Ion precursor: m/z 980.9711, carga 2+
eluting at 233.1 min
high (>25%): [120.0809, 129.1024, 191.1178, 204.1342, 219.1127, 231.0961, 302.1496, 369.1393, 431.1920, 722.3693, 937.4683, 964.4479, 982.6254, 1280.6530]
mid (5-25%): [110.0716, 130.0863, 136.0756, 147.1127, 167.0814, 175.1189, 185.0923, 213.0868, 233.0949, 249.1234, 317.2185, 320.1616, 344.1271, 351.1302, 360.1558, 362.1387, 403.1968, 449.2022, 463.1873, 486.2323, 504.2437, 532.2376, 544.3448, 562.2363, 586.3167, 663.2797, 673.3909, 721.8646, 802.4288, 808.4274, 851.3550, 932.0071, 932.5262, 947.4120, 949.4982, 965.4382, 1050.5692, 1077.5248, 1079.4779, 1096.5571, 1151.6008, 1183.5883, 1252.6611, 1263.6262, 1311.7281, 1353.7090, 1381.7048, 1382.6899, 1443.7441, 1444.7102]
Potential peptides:
1. AFTEMTPSFFEENILGK, 0.99
Mods: none
Theoretical neutral mass: 1959.9288 Da
Error: -0.6 ppm
Explained intensity: 58%
Bond coverage: 14 of 16
From protein: Dynein axonemal heavy chain 6 (DNAH6, Q9C0G6)
Location: 3667-3683
Taxon: Homo sapiens
Observed mass: 1959.928 Da
Peak identities: 147.11 y1 | 204.13 y2 | 317.22 y3 | 544.34 y5 | 673.39 y6 | 802.43 y7 | 949.50 y8 | 1096.56 y9 | 1183.59 y10 | 1280.65 y11 | 1381.70 y12 | 219.11 b2 | 320.16 b3 | 449.20 b4 | 129.10 y1-H2O | 130.09 y1-NH3 | 1263.63 y11-NH3 | 302.15 b3-H2O | 431.19 b4-H2O | 562.24 b5-H2O | 663.28 b6-H2O | 191.12 a2 | 167.08 int(PS-H2O) | 185.09 int(PS) | 213.09 int(TE-H2O) | 231.10 int(TE) | 233.09 int(MT) | 249.12 int(FT) | 344.13 int(TEM-H2O) | 362.14 int(TEM) | 463.19 int(TEMT) | 120.08 imm(F)

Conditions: This sample is of Homo sapiens origin. Sample conditions: material: ejaculated spermatozoa. The digest was prepared with trypsin. Precursors were fragmented using HCD.